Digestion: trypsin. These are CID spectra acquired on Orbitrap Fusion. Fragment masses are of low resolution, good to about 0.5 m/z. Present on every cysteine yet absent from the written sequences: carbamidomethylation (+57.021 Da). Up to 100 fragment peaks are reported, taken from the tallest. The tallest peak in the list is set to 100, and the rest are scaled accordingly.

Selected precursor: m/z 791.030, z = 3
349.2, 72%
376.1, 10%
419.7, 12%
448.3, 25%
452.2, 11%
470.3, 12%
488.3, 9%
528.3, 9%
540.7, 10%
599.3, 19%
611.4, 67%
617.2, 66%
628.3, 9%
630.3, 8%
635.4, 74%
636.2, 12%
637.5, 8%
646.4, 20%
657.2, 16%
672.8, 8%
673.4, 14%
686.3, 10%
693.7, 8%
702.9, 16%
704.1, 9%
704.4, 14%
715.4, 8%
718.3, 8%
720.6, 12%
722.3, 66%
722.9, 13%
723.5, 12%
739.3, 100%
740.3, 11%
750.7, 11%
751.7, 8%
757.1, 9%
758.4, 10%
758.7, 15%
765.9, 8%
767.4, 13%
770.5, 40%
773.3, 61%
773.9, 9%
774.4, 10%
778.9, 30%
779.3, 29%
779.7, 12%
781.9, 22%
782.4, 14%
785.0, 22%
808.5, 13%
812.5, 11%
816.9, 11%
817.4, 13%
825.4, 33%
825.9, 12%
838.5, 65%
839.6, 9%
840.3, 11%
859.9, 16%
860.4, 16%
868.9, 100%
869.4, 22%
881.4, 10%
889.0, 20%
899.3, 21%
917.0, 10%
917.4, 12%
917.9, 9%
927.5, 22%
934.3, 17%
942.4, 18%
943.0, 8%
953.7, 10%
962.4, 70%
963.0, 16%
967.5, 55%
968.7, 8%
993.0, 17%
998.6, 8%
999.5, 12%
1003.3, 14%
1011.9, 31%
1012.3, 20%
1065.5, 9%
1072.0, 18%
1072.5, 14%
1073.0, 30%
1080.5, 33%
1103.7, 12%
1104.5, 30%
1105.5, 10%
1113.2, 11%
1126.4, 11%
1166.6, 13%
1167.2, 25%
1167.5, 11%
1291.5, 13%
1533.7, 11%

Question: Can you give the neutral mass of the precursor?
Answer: 2370.068 Da, calculated as (m/z − 1.00728) × 3.

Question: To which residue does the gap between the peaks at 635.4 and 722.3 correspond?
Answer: Observed 86.9, residue mass 87.0, matched to serine (S).

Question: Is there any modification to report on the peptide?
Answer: No modification to report.

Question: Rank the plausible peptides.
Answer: EVSATFSPNDNELEVQYVDSK, almost certain, 99%

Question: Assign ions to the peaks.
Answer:
y3	349.2
y4	448.3
y5	611.4
y6	739.3
y7	838.5
y7(2+)	419.7
y8	967.5
y9	1080.5
y14(2+)	825.4
y15(2+)	868.9
y16(2+)	942.4
y17(2+)	993.0
y19(2+)	1072.0
b5	488.3
b6	635.4
b7	722.3
b12	1291.5
b12(2+)	646.4
b13(2+)	702.9
b14	1533.7
b14(2+)	767.4
b17(2+)	962.4
b18(2+)	1011.9
b6-H2O	617.2
b12-H2O(2+)	637.5
b14-H2O(2+)	758.4
b6+i	636.2
y6+i	740.3
y7+i	839.6

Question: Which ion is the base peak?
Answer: Ion y15(2+) is the peak at m/z 868.9: the last 15 residues (SPNDNELEVQYVDSK), charge 2+.

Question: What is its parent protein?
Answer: Uncharacterized protein (AB1Y20_008974, A0AB34K2I1), residues 191 to 211.

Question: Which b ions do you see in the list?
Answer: b5, b6, b7, b12, b13, b14, b17 and b18.